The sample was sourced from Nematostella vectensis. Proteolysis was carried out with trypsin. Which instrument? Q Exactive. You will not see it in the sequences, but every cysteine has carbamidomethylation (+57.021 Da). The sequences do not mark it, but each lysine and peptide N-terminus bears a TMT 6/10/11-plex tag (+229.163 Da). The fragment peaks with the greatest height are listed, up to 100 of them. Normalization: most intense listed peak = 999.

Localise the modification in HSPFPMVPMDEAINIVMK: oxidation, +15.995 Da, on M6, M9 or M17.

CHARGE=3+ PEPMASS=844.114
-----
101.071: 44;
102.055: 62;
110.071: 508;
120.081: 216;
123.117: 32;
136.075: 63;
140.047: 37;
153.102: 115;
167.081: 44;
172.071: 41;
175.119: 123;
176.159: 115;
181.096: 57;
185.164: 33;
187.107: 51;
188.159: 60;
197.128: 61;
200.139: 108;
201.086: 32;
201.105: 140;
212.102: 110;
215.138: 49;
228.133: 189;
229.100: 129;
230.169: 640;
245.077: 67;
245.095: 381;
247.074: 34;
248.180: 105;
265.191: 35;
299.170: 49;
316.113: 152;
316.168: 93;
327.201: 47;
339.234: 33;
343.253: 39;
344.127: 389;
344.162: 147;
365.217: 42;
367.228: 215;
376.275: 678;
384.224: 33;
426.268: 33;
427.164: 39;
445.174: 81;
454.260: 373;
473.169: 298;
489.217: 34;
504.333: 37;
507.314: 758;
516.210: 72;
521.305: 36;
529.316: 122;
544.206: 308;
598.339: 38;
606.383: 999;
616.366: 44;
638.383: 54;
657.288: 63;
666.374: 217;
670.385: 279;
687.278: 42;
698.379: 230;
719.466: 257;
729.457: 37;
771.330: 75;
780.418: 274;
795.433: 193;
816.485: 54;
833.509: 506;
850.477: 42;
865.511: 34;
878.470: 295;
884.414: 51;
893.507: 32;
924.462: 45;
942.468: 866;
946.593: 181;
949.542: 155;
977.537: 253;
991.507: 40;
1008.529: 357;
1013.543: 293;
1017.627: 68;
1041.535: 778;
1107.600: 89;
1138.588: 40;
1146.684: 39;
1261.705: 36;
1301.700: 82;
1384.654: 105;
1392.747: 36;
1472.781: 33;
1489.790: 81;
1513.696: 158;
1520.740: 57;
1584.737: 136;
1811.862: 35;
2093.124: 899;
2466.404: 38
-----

On the basis of b6+ at 942.468, b7+ at 1041.535 and y11+ at 1489.790, the site that fits is M6, not M9. M6 accounts for y3+ at 606.383, b6+ at 942.468 and b7+ at 1041.535, which M17 cannot do. It sits on M6: HSPFPM(ox)VPMDEAINIVMK.

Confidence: secure
Explained peaks: E immonium (102.055); H immonium (110.071); F immonium (120.081); internal VP (197.128); internal IN-CO (200.139); internal EA (201.086); internal PM-CO (201.105); internal IN (228.133); internal PM (229.100); cleaved tag (230.169); internal DE (245.077); internal PM(ox) (245.095); internal MD (247.074); internal AIN (299.170); internal DEA (316.113); internal NIV (327.201); a1+ (339.234); internal PMD (344.127); internal PM(ox)V (344.162); b1+ (367.228); y1+ (376.275); a2+ (426.268); b2+ (454.260); internal PMDE (473.169); internal PFPM(ox) (489.217); y2+ (507.314); internal PMDEA (544.206); y3+ (606.383); internal PMDEAI (657.288); a4+ (670.385); internal PM(ox)VPMD (687.278); b4+ (698.379); y4+ (719.466); b5+ (795.433); y5-NH3+ (816.485); y5+ (833.509); b6-CH4SO+ (878.470); b6-H2O+ (924.462); b6+ (942.468); y6+ (946.593); b7-CH4SO+ (977.537); a7+ (1013.543); y7+ (1017.627); b7+ (1041.535); b8+ (1138.588); y9+ (1261.705); b10+ (1384.654); y10+ (1392.747); y11+ (1489.790); b11+ (1513.696); b12-CH4SO+ (1520.740); b12+ (1584.737); b14+ (1811.862)